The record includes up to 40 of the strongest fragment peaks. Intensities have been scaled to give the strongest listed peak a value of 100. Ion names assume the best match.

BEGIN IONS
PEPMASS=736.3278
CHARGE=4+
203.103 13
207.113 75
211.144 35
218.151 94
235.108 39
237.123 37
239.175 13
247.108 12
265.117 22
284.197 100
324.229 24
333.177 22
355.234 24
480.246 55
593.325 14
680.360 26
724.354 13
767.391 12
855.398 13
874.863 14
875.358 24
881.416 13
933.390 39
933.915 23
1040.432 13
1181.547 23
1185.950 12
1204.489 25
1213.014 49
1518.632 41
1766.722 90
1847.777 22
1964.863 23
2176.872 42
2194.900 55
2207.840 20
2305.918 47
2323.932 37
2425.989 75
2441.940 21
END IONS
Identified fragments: y_2 +AK 218.151; y_3 +D 333.177; y_4 +F 480.246; y_5 +I 593.325; y_6 +S 680.360; y_7 +S 767.391; y_11 1181.547; y_16 1766.722; y_17^2 +V 933.390; y_18 +V 1964.863; y_19^2 +D 1040.432; y_20 +D 2194.900; y_21 +E 2323.932; y_22^2 +T 1213.014; b_3 +GIL 284.197; b_4 +A 355.234; y_16-H2O^2 874.863; y_16-NH3^2 875.358; y_17-H2O 1847.777; y_20-H2O 2176.872; y_21-H2O 2305.918; y_22-NH3^2 1204.489; int(AY-CO) 207.113; int(AY) 235.108; int(YT-CO) 237.123; int(YT-H2O) 247.108; int(YT) 265.117
Assignment: GILAYTEDDVVSTDMIGNENSSIFDAK + a calcium ion in place of two protons (+37.947 Da) (site open)
ID confidence: highly likely
Source protein: Glyceraldehyde-3-phosphate dehydrogenase (BJF96_g223, A0A2J8EG89)

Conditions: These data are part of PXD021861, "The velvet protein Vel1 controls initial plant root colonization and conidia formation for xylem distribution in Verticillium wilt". The origin of the sample is Verticillium dahliae JR2. Protein digestion was performed with trypsin. The instrument in this experiment was Q Exactive HF. Peaks come from MaxQuant's processed lists, in which most multiply charged fragments are given as 1+.